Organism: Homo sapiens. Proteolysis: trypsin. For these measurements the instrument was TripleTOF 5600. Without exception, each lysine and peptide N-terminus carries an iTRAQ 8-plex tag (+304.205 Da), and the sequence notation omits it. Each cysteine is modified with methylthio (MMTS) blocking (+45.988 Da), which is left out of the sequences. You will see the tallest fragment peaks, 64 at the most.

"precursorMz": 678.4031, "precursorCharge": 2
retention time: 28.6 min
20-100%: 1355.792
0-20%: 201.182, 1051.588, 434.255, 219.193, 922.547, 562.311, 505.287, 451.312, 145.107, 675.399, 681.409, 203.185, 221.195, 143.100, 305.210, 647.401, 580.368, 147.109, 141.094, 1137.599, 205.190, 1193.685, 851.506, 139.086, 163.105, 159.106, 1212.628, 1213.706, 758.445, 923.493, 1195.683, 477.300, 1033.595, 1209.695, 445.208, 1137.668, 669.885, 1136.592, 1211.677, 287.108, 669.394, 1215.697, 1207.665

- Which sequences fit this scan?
  EAGITEK [99%]

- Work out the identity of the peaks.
  451.312 y1; 580.368 y2; 681.409 y3; 851.506 y5; 922.547 y6; 434.255 b1; 505.287 b2; 562.311 b3; 675.399 b4; 758.445 b5-H2O; 477.300 a2; 647.401 a4; 669.394 parent-H2O++; 669.885 parent-NH3++; 1355.792 parent; 305.210 cleaved tag

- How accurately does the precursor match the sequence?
  Expected m/z 678.4032; deviation -0.1 ppm.

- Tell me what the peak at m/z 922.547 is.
  The identity of the m/z 922.547 peak is y6: the last 6 residues (AGITEK), charge 1+.